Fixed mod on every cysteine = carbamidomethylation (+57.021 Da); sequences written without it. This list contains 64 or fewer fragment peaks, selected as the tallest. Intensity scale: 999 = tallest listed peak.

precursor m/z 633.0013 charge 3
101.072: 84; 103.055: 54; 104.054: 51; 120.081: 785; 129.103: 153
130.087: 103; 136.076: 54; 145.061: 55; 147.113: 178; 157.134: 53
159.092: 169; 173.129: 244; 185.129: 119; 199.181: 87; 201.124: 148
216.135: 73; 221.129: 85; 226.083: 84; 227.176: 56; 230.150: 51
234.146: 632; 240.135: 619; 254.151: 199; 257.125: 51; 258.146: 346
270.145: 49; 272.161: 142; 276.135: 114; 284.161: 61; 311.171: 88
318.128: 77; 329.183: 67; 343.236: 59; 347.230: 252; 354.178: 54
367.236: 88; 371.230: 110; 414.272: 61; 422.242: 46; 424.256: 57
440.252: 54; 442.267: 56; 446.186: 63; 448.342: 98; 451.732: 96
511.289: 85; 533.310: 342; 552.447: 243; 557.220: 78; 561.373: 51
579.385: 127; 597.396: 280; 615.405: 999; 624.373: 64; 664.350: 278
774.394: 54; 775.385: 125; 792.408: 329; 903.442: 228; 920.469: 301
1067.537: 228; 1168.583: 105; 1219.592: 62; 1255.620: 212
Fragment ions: 147.113 y_1 +K | 234.146 y_2 +S | 347.230 y_3 +I | 533.310 y_4 +W | 664.350 y_5 +M | 792.408 y_6 +Q | 920.469 y_7 +Q | 1067.537 y_8 +F | 1168.583 y_9 +T | 1255.620 y_10 +S | 145.061 b_2 +GS | 258.146 b_3 +I | 371.230 b_4 +L | 442.267 b_5 +A | 129.103 y_1-H2O | 130.087 y_1-NH3 | 216.135 y_2-H2O | 774.394 y_6-H2O | 775.385 y_6-NH3 | 903.442 y_7-NH3 | 451.732 y_7-H2O++ | 240.135 b_3-H2O | 424.256 b_5-H2O | 511.289 b_6-H2O | 624.373 b_7-H2O | 230.150 a_3 | 343.236 a_4 | 414.272 a_5 | 157.134 internal LA-CO | 173.129 internal SI-CO | 185.129 internal LA | 199.181 internal IL-CO | 201.124 internal SI | 227.176 internal IL | 254.151 internal LAS-H2O | 257.125 internal QQ | 272.161 internal LAS | 276.135 internal FQ | 318.128 internal MW | 446.186 internal QMW | 101.072 immonium Q | 104.054 immonium M | 120.081 immonium F | 159.092 immonium W
Best match: GSILASLSTFQQMWISK
Probability correct: 99%
Calculated monoisotopic mass: 1895.9815 Da | Mass error: +0.3 ppm | Bonds covered: 14 of 16 | Neutral mass: 1895.982 Da

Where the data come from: Species sampled: Homo sapiens. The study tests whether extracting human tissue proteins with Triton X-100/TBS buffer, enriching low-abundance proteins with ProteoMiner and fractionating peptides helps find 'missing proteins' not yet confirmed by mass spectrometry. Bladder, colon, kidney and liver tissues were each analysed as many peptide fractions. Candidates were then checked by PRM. Recorded for this sample: material: kidney tissue; method: LC-MS/MS, Q Exactive HF. The fragments were produced by HCD.